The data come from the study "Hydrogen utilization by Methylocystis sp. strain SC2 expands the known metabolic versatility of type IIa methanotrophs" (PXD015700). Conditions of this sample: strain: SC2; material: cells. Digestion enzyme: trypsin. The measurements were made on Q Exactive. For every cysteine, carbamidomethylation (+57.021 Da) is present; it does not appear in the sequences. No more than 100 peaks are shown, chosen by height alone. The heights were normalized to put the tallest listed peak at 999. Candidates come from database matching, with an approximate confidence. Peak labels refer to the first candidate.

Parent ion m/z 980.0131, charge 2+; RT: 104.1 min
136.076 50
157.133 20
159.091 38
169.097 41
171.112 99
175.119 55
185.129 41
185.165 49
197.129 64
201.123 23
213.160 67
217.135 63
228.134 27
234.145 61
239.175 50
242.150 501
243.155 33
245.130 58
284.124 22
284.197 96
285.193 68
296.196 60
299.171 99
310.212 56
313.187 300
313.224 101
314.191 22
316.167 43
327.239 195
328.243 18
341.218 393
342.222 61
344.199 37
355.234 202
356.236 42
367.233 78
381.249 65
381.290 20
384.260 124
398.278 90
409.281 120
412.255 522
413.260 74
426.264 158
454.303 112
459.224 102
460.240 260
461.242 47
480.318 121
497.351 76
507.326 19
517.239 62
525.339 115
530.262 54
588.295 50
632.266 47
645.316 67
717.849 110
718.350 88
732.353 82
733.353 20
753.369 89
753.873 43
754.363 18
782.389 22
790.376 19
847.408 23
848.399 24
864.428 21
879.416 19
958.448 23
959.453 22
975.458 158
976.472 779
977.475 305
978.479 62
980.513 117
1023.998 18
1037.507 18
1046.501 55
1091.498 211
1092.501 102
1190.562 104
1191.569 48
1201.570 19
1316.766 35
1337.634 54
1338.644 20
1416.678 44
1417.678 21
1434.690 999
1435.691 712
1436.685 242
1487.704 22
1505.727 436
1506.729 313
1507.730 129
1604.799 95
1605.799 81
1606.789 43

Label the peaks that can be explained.
* 234.145 = y2 +SK
* 460.240 = y4 +PE
* 588.295 = y5 +Q
* 645.316 = y6 +G
* 732.353 = y7 +S
* 879.416 = y8 +F
* 976.472 = y9 +P
* 1091.498 = y10 +D
* 1190.562 = y11 +V
* 1337.634 = y12 +F
* 1434.690 = y13 +P
* 717.849 = y13^2
* 1505.727 = y14 +A
* 753.369 = y14^2
* 1604.799 = y15 +V
* 171.112 = b2 +IG
* 242.150 = b3 +A
* 355.234 = b4 +L
* 454.303 = b5 +V
* 525.339 = b6 +A
* 1416.678 = y13-H2O
* 1487.704 = y14-H2O
* 507.326 = b6-H2O
* 327.239 = a4
* 157.133 = internal AL-CO
* 169.097 = internal AP
* 185.129 = internal AL
* 185.165 = internal LV-CO
* 213.160 = internal LV
* 217.135 = internal PF-CO
* 245.130 = internal PF
* 284.197 = internal ALV
* 316.167 = internal APF
* 341.218 = internal GALV
* 344.199 = internal PFV
* 381.249 = internal LVAP
* 459.224 = internal PFVD
* 517.239 = internal PFSGQ
* 243.155 = b3 M+1
* 328.243 = a4 M+1
* 342.222 = internal GALV M+1
* 356.236 = b4 M+1
* 461.242 = y4 M+1
* 718.350 = y13^2 M+1
* 733.353 = y7 M+1
* 753.873 = y14^2 M+1
* 977.475 = y9 M+1
* 978.479 = y9 M+2
* 1092.501 = y10 M+1
* 1191.569 = y11 M+1
* 1338.644 = y12 M+1
* 1417.678 = y13-H2O M+1
* 1435.691 = y13 M+1
* 1436.685 = y13 M+2
* 1506.729 = y14 M+1
* 1507.730 = y14 M+2
* 1605.799 = y15 M+1
* 1606.789 = y15 M+2

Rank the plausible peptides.
#1 IGALVAPFVDPFSGQPESK - near certain, 99%

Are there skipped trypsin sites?
No missed cleavages.

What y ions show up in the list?
y2, y4, y5, y6, y7, y8, y9, y10, y11, y12, y13, y14 and y15.

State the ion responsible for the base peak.
The peak at m/z 1434.690 is assigned to y13, which represents the last 13 residues (PFVDPFSGQPESK), charge 1+.